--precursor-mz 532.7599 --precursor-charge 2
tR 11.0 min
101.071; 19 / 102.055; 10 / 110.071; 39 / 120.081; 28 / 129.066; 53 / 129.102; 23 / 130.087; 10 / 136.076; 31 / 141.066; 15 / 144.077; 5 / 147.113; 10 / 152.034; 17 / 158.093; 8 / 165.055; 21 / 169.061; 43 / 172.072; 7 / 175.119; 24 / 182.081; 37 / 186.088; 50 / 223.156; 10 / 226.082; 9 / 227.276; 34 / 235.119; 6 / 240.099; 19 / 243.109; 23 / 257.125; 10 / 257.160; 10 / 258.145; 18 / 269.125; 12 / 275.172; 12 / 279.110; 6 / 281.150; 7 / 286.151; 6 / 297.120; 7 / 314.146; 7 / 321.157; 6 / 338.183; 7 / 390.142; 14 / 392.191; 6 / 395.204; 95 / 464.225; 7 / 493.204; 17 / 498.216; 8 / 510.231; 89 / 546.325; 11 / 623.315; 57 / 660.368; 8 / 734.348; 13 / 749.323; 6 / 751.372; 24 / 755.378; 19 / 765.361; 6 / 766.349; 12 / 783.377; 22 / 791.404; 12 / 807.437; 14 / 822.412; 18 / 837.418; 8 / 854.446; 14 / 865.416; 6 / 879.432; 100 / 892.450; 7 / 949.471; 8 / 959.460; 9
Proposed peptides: {"GQGAQLN[Deamidated]GYR": "99%"}
Molecular formula: C44H69N15O16
Theoretical neutral mass: 1063.5047 Da
Matched intensity: 56%
Bonds covered: 8 of 9
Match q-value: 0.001
Order taken from the database: G1-Q2
Annotated peaks: 101.071 -> immonium Q; 129.066 -> GA internal; 136.076 -> immonium Y; 158.093 -> a2; 169.061 -> b2-NH3; 175.119 -> y1; 186.088 -> b2; 226.082 -> b3-NH3; 243.109 -> b3; 257.125 -> QGA internal; 286.151 -> a4; 297.120 -> b4-NH3; 314.146 -> b4; 321.157 -> y2-NH3; 338.183 -> y2; 395.204 -> y3; 493.204 -> y4-NH3; 510.231 -> y4; 623.315 -> y5; 734.348 -> y6-NH3; 751.372 -> y6; 822.412 -> y7; 879.432 -> y8

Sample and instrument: The proteins underwent trypsin digestion. Fragmentation was carried out by HCD.